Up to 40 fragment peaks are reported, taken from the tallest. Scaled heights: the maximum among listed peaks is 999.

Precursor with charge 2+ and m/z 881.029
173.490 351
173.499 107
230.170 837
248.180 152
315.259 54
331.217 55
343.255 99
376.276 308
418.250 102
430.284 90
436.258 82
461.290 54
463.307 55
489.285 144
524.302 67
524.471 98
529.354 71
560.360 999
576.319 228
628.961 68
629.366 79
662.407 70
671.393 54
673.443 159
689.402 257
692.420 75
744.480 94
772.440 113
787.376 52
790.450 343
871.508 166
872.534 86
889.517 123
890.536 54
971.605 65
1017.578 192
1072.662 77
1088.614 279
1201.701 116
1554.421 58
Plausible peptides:
1) [+229.1629]-TSASLTVQALPSK[+229.1629] [0.99]
Theoretical neutral mass: 1760.0449 Da
Bond coverage: 12 of 12
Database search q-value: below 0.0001
Precursor neutral mass: 1760.043 Da
Interpreted peaks:
173.490 351 ?
173.499 107 ?
230.170 837 whole tag
248.180 152 ?
315.259 54 ?
331.217 55 b1+
343.255 99 ?
376.276 308 y1+
418.250 102 b2+
430.284 90 ?
436.258 82 ?
461.290 54 a3+
463.307 55 y2+
489.285 144 b3+
524.302 67 ?
524.471 98 ?
529.354 71 ?
560.360 999 y3+
576.319 228 b4+
628.961 68 ?
629.366 79 ?
662.407 70 ?
671.393 54 b5-H2O+
673.443 159 y4+
689.402 257 b5+
692.420 75 ?
744.480 94 y5+
772.440 113 b6-H2O+
787.376 52 ?
790.450 343 b6+
871.508 166 b7-H2O+
872.534 86 y6+
889.517 123 b7+
890.536 54 ?
971.605 65 y7+
1017.578 192 b8+
1072.662 77 y8+
1088.614 279 b9+
1201.701 116 b10+
1554.421 58 ?

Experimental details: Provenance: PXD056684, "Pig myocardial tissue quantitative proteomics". Taxonomy: Sus scrofa domesticus. The sample: strain: Large White; material: myocardial tissue. The protease here was trypsin. These are HCD spectra acquired on Orbitrap Fusion.